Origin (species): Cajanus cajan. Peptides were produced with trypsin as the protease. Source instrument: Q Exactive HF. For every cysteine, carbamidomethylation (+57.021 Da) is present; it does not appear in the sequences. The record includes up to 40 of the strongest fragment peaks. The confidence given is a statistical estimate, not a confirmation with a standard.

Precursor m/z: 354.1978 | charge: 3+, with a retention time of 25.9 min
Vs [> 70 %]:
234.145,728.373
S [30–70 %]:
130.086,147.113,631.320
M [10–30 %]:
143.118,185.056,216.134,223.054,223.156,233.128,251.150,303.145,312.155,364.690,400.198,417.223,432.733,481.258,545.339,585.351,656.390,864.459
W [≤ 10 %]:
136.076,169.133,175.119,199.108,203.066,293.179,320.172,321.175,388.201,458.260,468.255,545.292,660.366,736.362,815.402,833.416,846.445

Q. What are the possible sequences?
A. VPYRPVDSK
Assignment confidence: 0.95

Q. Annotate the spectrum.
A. int(PYRPVD) at 728.373, y2 at 234.145, y1 at 147.113, y1-NH3 at 130.086, int(PYR) at 417.223, y8++ at 481.258, y2-H2O at 216.134, y7 at 864.459, y7++ at 432.733, int(PVD) at 312.155, a2 at 169.133, int(RPVD) at 468.255, y8+++ at 321.175, imm. Y at 136.076, y7-H2O at 846.445, y5 at 545.292